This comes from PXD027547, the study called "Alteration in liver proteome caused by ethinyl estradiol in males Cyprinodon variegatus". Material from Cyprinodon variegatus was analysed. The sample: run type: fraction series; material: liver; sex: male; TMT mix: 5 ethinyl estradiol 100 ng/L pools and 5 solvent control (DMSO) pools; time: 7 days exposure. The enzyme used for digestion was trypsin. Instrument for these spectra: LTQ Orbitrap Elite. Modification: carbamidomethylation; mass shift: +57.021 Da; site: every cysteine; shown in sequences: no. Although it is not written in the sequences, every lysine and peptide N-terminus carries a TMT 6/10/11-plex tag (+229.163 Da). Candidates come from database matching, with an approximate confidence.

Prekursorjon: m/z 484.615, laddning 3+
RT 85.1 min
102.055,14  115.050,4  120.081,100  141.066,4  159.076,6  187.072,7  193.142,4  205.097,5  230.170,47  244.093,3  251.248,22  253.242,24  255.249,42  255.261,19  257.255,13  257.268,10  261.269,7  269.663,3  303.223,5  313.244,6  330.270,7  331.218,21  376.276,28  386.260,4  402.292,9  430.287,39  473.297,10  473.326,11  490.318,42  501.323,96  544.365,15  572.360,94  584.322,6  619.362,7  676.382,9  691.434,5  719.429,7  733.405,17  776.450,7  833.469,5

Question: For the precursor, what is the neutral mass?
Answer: Mass (neutral) 1450.823 Da, computed as (m/z − 1.00728) × 3.

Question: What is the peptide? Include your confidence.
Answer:
1) TVAAFGGENK (0.99)

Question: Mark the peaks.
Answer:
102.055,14[E immonium]  115.050,4[internal-GG]  120.081,100[F immonium]  141.066,4[unknown]  159.076,6[internal-GE-CO]  187.072,7[internal-GE]  193.142,4[unknown]  205.097,5[internal-FG]  230.170,47[cleaved tag]  244.093,3[internal-EN]  251.248,22[unknown]  253.242,24[unknown]  255.249,42[unknown]  255.261,19[unknown]  257.255,13[unknown]  257.268,10[unknown]  261.269,7[unknown]  269.663,3[unknown]  303.223,5[a1]  313.244,6[unknown]  330.270,7[unknown]  331.218,21[b1]  376.276,28[y1]  386.260,4[unknown]  402.292,9[a2]  430.287,39[b2]  473.297,10[unknown]  473.326,11[a3]  490.318,42[y2]  501.323,96[b3]  544.365,15[a4]  572.360,94[b4]  584.322,6[unknown]  619.362,7[y3]  676.382,9[y4]  691.434,5[a5]  719.429,7[b5]  733.405,17[y5]  776.450,7[b6]  833.469,5[b7]

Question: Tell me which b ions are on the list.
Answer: b1, b2, b3, b4, b5, b6 and b7.

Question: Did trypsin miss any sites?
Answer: Missed cleavages: none.